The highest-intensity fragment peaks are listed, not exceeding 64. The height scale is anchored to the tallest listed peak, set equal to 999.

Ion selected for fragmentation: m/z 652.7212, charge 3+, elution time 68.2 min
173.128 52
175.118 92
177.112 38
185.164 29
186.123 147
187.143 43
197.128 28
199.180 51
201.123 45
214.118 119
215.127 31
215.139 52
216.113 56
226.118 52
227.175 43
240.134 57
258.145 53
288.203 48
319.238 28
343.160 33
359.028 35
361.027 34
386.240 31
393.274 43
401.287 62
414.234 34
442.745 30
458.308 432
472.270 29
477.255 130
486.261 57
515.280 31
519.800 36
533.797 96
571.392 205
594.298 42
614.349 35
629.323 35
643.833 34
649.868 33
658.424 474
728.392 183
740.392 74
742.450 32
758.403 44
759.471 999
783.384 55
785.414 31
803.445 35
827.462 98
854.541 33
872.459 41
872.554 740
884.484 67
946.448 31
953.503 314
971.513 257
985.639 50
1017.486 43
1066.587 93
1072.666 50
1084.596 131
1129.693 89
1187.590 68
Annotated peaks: 175.12 (y1), 288.20 (y2), 401.29 (y3), 458.31 (y4), 571.39 (y5), 658.42 (y6), 759.47 (y7), 872.55 (y8), 985.64 (y9), 1072.67 (y10), 1129.69 (y11), 214.12 (b2), 343.16 (b3), 629.32 (b6), 728.39 (b7), 827.46 (b8), 414.23 (b8++), 884.48 (b9), 442.75 (b9++), 971.51 (b10), 486.26 (b10++), 1084.60 (b11), 649.87 (b13++), 742.45 (y7-NH3), 854.54 (y8-H2O), 953.50 (b10-H2O), 477.26 (b10-H2O++), 1066.59 (b11-H2O), 533.80 (b11-H2O++), 186.12 (a2), 173.13 (SI-CO internal), 187.14 (IT-CO internal), 197.13 (IT-H2O internal), 199.18 (II-CO internal), 201.12 (SI internal), 215.14 (IT internal), 227.18 (II internal), 240.13 (EK-H2O internal), 258.15 (EK internal), 386.24 (KSAV internal)
Best match: NVEKSAVVGSIITSLGILR
Probability correct: 99%
Modified residues: none
Formula: C86H154N24O27
Theoretical neutral mass: 1955.1415 Da
Precursor error: +0.1 ppm
Share of listed intensity explained: 85%
Bonds covered: 15 of 18
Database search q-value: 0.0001
Precursor neutral mass: 1955.142 Da

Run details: The analysed material came from Drosophila melanogaster. Recorded for this sample: material: ovary; genotype: transgenic Zucchini-TurboID; treatment: bait: Zucchini-TurboID; extract: streptavidin-enriched biotinylated peptides. Peptides were produced with trypsin as the protease. Acquisition: HCD on Orbitrap Eclipse.